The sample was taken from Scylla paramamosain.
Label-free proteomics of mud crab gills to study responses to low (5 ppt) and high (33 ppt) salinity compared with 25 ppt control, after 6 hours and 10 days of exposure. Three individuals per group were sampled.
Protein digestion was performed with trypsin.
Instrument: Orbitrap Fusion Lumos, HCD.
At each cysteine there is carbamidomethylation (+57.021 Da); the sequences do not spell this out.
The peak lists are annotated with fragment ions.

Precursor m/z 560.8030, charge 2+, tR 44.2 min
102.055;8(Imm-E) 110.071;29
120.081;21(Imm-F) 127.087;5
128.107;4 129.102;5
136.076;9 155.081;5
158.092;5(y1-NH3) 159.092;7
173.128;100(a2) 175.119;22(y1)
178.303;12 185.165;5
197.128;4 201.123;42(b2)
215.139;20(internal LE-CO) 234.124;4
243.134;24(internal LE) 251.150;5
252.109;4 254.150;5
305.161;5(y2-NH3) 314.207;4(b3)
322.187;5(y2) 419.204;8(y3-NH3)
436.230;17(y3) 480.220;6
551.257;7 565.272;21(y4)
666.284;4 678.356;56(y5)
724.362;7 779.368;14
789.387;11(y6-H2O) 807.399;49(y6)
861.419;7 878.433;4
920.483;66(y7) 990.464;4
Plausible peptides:
1. SILELENFR (firm, 99%)
Modifications: none
Formula: C50H81N13O16
Matched intensity: 76%
Backbone bonds with an ion: 7 of 8
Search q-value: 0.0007